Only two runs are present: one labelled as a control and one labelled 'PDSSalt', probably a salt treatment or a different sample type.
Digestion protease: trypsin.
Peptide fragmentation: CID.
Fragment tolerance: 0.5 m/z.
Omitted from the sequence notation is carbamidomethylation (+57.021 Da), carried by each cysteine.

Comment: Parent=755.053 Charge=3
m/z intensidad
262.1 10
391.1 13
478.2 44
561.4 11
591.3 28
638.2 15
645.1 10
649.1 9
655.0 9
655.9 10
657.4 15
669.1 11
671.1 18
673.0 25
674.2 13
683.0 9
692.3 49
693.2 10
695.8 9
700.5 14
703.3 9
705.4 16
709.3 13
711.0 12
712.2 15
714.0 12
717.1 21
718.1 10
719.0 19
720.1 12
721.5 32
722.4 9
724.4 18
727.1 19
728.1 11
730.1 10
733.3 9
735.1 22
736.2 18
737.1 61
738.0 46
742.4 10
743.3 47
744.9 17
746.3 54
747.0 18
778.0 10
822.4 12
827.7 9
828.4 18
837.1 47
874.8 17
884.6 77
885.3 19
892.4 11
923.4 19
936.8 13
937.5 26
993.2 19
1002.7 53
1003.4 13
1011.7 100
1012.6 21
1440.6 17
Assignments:
y2	262.1
y3	391.1
y4	478.2
y5	591.3
b6	638.2
y12^2+	671.1
y6	692.3
y6 iso1	693.2
b7	709.3
y13^2+	721.5
b14^2+	730.1
y14^2+	778.0
b8	822.4
b16^2+	837.1
b17-18^2+	884.6
y8	892.4
b9	923.4
y19^2+	1011.7
b14-18	1440.6
Assignment: LQPLGEALTFEDGSLTLSESR (0.99)
Mods: none; Monoisotopic mass: 2262.1380 Da; Intensity explained: 39%; Cleavages seen: 12 of 20; Observed mass: 2262.137 Da